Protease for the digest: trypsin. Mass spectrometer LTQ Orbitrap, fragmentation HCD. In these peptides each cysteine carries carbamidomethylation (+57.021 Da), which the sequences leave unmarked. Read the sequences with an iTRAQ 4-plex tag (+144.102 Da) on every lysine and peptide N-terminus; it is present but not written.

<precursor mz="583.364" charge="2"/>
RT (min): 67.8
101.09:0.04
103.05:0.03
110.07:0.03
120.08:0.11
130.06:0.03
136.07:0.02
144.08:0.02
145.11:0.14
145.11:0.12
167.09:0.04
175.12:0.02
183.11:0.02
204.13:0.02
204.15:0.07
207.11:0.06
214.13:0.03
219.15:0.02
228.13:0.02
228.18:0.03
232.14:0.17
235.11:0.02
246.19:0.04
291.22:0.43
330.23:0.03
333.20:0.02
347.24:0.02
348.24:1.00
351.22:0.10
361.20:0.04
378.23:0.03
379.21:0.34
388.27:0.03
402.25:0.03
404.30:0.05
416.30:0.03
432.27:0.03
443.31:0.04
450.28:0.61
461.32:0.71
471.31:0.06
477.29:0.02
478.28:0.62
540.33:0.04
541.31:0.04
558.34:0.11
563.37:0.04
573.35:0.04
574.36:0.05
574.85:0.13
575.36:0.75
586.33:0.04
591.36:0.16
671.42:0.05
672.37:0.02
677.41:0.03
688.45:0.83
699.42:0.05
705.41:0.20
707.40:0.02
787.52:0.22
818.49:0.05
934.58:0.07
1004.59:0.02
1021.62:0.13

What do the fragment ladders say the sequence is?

The precursor ion (m/z 583.364, charge 2+) has a neutral mass of 1164.713 Da.

y series | from C-terminus | start H2O + H+ (19.018):
y1 291.22: +272.20 = K(+144.10)
y2 348.24: +57.02 = G
y3 461.32: +113.08 = L/I
y4 575.36: +114.04 = N
y5 688.45: +113.09 = L/I
y6 787.52: +99.07 = V
y7 934.58: +147.06 = F
Subtracting the last y ion from MH+: 231.14 = S with the terminal +144.10

b ions: N-terminus first, starting mass one proton (1.007):
b1 232.14: +231.13 = S with the terminal +144.10
b2 379.21: +147.07 = F
b3 478.28: +99.07 = V
b4 591.36: +113.08 = L/I
b5 705.41: +114.05 = N
b6 818.49: +113.08 = L/I
Mass difference, last b ion to MH+ minus H2O: 329.22 = maybe G + K(+144.10); order not shown

Matched to SFVLNLGK, 1164.711 Da calc. The ladders do not distinguish L from I.

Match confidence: secure, 99%
Assigned peaks: y1 = 291.22, y2 = 348.24, y3 = 461.32, y4 = 575.36, y5 = 688.45, y6 = 787.52, y7 = 934.58, b1 = 232.14, b2 = 379.21, b3 = 478.28, b4 = 591.36, b5 = 705.41, b6 = 818.49, y2-H2O = 330.23, y3-H2O = 443.31, y4-NH3 = 558.34, y5-NH3 = 671.42, b2-H2O = 361.20, b4-H2O = 573.35, a1 = 204.15, a2 = 351.22, a3 = 450.28, a4 = 563.37, a5 = 677.41, parent-H2O^2 = 574.36, parent-NH3^2 = 574.85, LN internal = 228.13, F immonium = 120.08